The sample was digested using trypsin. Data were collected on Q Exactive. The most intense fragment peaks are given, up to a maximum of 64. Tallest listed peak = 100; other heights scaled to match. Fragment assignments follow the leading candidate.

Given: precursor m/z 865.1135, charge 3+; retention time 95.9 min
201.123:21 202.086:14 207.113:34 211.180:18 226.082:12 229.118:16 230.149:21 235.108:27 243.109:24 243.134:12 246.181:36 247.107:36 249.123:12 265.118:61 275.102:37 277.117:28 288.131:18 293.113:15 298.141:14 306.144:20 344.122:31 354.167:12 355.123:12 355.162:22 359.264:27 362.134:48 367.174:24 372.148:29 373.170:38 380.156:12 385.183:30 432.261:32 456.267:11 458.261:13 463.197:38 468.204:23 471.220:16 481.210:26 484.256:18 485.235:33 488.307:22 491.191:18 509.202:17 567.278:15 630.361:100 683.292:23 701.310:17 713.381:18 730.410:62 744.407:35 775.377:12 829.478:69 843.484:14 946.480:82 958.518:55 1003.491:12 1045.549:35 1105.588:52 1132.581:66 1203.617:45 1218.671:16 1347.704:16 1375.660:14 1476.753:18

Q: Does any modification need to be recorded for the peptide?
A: No.

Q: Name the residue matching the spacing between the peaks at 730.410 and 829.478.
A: The match is valine (V): gap 99.068, residue mass 99.068.

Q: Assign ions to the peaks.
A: 230.149 a3 | 246.181 y2 | 355.162 b4-18 | 359.264 y3 | 372.148 int NQE | 373.170 b4 | 458.261 int VTKE | 471.220 int EVNQ | 485.235 int NQEL | 488.307 y4 | 713.381 y6-17 | 730.410 y6 | 829.478 y7 | 958.518 y8 | 1105.588 y9 | 1218.671 y10 | 1347.704 y11 | 1375.660 b13 | 1476.753 y12

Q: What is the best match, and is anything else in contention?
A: GISDIDTSVTKEELFEVNQELVK (99%)
Another precursor seems to contribute: EYSFASVCVNPTWVK [z=2] - 293.113 b2 | 432.261 y3 | 630.361 y5 | 744.407 y6 | 946.480 y8 | 1045.549 y9 | 1132.581 y10 | 1203.617 y11